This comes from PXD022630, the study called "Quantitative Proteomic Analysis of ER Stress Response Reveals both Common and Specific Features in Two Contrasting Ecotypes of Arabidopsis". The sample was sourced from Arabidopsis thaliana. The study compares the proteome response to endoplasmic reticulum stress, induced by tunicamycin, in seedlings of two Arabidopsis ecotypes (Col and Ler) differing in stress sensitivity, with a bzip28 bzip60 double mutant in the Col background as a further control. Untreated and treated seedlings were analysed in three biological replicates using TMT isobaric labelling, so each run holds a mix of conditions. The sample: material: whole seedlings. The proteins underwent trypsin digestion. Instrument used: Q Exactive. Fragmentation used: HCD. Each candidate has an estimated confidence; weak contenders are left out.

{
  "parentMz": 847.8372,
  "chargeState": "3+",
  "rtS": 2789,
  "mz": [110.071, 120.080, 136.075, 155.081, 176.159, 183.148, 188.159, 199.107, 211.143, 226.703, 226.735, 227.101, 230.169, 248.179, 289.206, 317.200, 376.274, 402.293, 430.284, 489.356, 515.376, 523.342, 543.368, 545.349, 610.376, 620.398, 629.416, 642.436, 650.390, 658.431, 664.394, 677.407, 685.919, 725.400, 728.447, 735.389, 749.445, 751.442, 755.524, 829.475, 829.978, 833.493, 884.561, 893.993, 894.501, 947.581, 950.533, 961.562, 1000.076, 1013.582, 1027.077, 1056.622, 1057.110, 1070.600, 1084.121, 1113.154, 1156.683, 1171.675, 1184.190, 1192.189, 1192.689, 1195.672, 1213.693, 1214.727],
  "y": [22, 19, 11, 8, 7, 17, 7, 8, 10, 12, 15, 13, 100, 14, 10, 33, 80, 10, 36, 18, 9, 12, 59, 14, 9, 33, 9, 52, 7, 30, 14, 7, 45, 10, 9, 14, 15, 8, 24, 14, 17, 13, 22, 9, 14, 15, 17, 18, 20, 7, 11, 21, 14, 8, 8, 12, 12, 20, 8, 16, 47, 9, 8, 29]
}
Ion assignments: 376.274 y1+, 489.356 y2+, 620.398 y3+, 749.445 y4+, 947.581 y6+, 1214.727 y9+, 685.919 y10++, 829.475 y13++, 893.993 y14++, 950.533 y15++, 1000.076 y16++, 1113.154 y18++, 317.200 b1+, 430.284 b2+, 543.368 b3+, 642.436 b4+, 755.524 b5+, 884.561 b6+, 1171.675 b9+, 664.394 b10++, 961.562 b16++, 1027.077 b17++, 677.407 y10-NH3++, 289.206 a1+, 402.293 a2+, 515.376 a3+, 155.081 int(PG), 230.169 whole tag, 829.978 y13++ 13C, 894.501 y14++ 13C
Call: [TMT6plex]-SLLVIETADRPGLVVEMIK[TMT6plex] (confidence 99%)
Modified residues: a TMT 6/10/11-plex tag on the N-terminus and a TMT 6/10/11-plex tag on K19; Formula: C109[13C]8H203N25[15N]2O32S; Precursor mass error: -4.7 ppm; Backbone bonds with an ion: 13 of 18; Measured neutral mass: 2540.490 Da; Residues the ladder does not order: T7-D9, P11-L13